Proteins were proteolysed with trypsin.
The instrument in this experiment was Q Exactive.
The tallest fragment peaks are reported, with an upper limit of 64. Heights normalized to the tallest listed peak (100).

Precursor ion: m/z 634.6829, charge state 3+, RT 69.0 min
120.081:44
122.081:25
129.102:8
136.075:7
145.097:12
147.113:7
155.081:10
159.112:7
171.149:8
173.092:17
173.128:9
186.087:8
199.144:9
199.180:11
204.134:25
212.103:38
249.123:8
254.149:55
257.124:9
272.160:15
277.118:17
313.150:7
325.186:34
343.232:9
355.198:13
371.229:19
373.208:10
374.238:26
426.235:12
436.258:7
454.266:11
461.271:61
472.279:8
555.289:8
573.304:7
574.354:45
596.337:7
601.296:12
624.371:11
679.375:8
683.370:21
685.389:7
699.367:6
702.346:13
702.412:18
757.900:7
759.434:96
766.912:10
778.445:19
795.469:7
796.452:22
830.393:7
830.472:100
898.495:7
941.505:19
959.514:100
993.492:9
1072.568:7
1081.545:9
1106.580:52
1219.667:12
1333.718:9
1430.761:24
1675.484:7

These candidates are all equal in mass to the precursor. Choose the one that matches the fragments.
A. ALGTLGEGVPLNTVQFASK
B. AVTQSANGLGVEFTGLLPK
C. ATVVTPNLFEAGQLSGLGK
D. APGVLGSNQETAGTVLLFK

Answer: C
Ion types: b and y; matched: 3 for A, 2 for B, 21 for C and 3 for D.

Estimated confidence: 99%
Ion assignments:
mz,ion
147.113,y1
204.134,y2
159.112,y3++
374.238,y4
461.271,y5
574.354,y6
702.412,y7
759.434,y8
830.472,y9
959.514,y10
1106.580,y11
1219.667,y12
1333.718,y13
1430.761,y14
173.092,b2
272.160,b3
371.229,b4
472.279,b5
683.370,b7
796.452,b8
1072.568,b10
129.102,y1-H2O
685.389,y7-NH3
941.505,y10-H2O
757.900,y15-NH3++
155.081,b2-H2O
254.149,b3-H2O
454.266,b5-H2O
778.445,b8-H2O
145.097,a2
343.232,a4
171.149,int. VV-CO
186.087,int. GQ
199.144,int. VV
212.103,int. PN
249.123,int. FE-CO
257.124,int. AGQ
277.118,int. FE
313.150,int. TPN
325.186,int. PNL
426.235,int. TPNL
601.296,int. PNLFE
120.081,imm(F)